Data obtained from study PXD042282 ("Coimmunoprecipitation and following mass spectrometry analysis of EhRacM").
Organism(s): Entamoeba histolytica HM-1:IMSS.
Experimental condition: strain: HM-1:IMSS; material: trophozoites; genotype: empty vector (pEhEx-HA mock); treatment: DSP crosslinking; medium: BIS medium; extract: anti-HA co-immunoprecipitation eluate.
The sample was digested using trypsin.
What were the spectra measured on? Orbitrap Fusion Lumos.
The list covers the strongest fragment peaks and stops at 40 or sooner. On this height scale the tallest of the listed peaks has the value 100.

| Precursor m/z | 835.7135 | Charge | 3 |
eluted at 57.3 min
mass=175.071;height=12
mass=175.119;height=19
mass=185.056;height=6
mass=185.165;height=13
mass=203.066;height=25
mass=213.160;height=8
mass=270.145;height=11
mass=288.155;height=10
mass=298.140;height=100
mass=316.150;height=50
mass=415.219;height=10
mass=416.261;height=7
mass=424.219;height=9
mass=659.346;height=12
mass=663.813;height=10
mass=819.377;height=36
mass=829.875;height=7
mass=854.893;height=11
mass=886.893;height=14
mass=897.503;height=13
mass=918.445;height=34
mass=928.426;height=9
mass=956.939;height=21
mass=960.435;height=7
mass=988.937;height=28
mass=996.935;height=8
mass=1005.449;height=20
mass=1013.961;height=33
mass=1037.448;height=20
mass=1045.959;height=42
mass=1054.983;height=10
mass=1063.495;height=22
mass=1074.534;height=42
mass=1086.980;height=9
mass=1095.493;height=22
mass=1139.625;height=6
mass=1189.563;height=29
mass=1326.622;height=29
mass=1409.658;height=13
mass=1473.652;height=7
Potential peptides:
1. DSIVNGFNNAM(ox)HDGVVC(cam)NEQIR | 99%
Formula: C102H161N33O37S2
Mass error: +0.6 ppm
Intensity explained: 90%
Bonds covered: 16 of 21
Observed mass: 2504.119 Da
Labelled peaks: 298.140 b3-H2O, 316.150 b3, 1045.959 y18^2+, 1074.534 y9, 819.377 y6, 918.445 y7, 1013.961 y18-CH4SO^2+, 1326.622 y11, 1189.563 y10, 988.937 y17^2+, 203.066 b2, 1095.493 y19^2+, 1063.495 y19-CH4SO^2+, 956.939 y17-CH4SO^2+, 1037.448 y18-NH3^2+, 175.119 y1, 886.893 y15^2+, 1409.658 y12-CH4SO, 185.165 int. IV-CO, 175.071 a2, 659.346 y5, 854.893 y15-CH4SO^2+, 663.813 y11^2+, 288.155 a3, 415.219 b4, 928.426 y16-CH4SO^2+, 1086.980 y19-NH3^2+, 213.160 int. IV, 960.435 y16^2+, 416.261 y3, 829.875 y14^2+, 1473.652 y12, 185.056 b2-H2O